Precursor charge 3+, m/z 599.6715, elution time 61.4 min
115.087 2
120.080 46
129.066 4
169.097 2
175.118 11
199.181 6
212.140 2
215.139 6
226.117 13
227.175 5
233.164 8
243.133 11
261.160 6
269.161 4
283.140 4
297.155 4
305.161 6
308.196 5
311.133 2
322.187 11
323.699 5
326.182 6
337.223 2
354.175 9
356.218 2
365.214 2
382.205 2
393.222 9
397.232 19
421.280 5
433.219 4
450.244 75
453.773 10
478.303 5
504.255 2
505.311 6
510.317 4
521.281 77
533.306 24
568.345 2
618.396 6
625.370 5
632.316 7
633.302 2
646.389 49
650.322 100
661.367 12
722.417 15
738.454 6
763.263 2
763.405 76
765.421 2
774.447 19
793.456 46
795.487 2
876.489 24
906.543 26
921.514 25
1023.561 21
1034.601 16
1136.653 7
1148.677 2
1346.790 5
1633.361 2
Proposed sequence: GAPAGPPLLFLLEAGAFR (firm, 99%)
Theoretical neutral mass: 1795.9985 Da | Mass error: -3.2 ppm | Bonds covered: 15 of 17 | Source protein: Neurotrophin-4 (NTF4, P34130) | Residues: 51-68 | Order taken from the database: G1-A2
Matched peaks: {"y1": 175.118, "y2": 322.187, "y3": 393.222, "y4": 450.244, "y5": 521.281, "y6": 650.322, "y7": 763.405, "y7 2+": 382.205, "y8": 876.489, "y9": 1023.561, "y11 2+": 625.370, "y13 2+": 722.417, "b2": 129.066, "b3": 226.117, "b4": 297.155, "b5": 354.175, "b8": 661.367, "b9": 774.447, "b10": 921.514, "b11": 1034.601, "y2-NH3": 305.161, "y5-NH3": 504.255, "y6-H2O": 632.316, "y6-NH3": 633.302, "b6-H2O": 433.219, "a4": 269.161, "a5": 326.182, "int. AP": 169.097, "int. LL-CO": 199.181, "int. LE-CO": 215.139, "int. LL": 227.175, "int. LF-CO": 233.164, "int. LE": 243.133, "int. LF": 261.160, "int. PPL": 308.196, "int. LLE": 356.218, "int. GPPL": 365.214, "int. PPLL": 421.280, "int. PAGPPL": 533.306, "int. PPLLF": 568.345, "imm. F": 120.080}

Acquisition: Sample source (organism): Homo sapiens. The proteins had been digested by trypsin. Ions fragmented via HCD.